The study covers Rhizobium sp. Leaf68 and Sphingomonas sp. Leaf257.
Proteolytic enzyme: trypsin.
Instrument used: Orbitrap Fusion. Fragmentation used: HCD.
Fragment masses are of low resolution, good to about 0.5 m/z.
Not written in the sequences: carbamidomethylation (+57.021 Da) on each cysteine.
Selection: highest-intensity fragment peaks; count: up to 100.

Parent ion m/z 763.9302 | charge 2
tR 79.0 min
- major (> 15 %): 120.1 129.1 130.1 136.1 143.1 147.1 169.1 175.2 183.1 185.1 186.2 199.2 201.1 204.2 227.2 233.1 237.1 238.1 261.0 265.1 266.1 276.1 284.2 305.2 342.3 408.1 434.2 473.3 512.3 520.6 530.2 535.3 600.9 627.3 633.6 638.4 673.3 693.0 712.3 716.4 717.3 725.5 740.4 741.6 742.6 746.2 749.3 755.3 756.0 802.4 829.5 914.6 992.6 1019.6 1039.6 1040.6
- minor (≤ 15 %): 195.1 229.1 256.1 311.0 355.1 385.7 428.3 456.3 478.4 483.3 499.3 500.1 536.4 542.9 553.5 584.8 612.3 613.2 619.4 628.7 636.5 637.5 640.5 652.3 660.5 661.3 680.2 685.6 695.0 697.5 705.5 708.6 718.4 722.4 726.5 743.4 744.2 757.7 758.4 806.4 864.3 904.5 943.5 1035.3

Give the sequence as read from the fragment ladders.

The precursor ion at m/z 763.9302 carries charge 2+, so its neutral mass is 1525.846 Da.

y series, C-terminal end first, starting from the mass of water plus a proton (19.018):
y1 147.1: +128.1 = K/Q
y2 204.2: +57.1 = G
y3 305.2: +101.0 = T
y4 434.2: +129.0 = E
y5 535.3: +101.1 = T
y7 705.5: +170.2 = a mass that would fit A + V, or G + L/I
y8 802.4: +96.9 = P
Difference between MH+ and the last y ion: 724.5 = a gap, not read here

b series | from N-terminus | start H+ (1.007):
b(n) 143.1: +142.1 = possibly A + A
b(n) 256.1: +113.0 = L/I
b(n) 456.3: +200.2 = a mass that would fit A + E, or L/I + S, or T + V
b(n) 612.3: +156.0 = R
b(n) 725.5: +113.2 = L/I
b(n) 992.6: +267.1 = a gap, not read here

Sequence with mass gaps: (142.1 Da)L(200.2 Da)RLP(170.2 Da)TETG(K/Q). L is written for L/I.

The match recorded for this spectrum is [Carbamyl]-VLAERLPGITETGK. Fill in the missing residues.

142.1 Da is [Carbamyl]-V, whose residues add up to 142.074.
200.2 Da is AE, whose residues add up to 200.080.
170.2 Da is GI, whose residues add up to 170.106.
The peptide's calculated mass is 1525.846 Da.

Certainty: probable, 90%
Assigned peaks: [(147.1, "y1+"), (204.2, "y2+"), (305.2, "y3+"), (434.2, "y4+"), (535.3, "y5+"), (705.5, "y7+"), (802.4, "y8+"), (143.1, "b1+"), (256.1, "b2+"), (456.3, "b4+"), (612.3, "b5+"), (725.5, "b6+"), (992.6, "b9+"), (129.1, "y1-H2O+"), (186.2, "y2-H2O+"), (428.3, "a4+"), (697.5, "a6+"), (755.3, "p-H2O++"), (726.5, "b6+ M+1")]